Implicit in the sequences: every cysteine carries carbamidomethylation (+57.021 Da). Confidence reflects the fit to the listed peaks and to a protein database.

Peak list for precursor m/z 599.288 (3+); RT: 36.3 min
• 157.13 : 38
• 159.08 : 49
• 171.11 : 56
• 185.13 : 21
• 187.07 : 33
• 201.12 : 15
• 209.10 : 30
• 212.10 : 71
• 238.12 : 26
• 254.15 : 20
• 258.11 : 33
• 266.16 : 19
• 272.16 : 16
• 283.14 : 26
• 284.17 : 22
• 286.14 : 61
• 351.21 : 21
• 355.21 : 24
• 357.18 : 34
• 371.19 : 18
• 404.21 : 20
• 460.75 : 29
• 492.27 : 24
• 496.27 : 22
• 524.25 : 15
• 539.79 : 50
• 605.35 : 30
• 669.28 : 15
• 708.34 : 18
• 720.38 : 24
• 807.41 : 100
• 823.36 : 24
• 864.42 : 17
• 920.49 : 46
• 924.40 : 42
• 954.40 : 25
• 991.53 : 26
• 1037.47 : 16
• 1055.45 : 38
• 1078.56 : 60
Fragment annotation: nothing assigned
What it could be: no reliable match
Observed mass: 1794.842 Da

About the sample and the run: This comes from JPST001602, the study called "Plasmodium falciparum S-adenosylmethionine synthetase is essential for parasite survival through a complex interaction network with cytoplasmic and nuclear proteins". Enzymatic digestion was performed using trypsin. The method of fragmentation was HCD.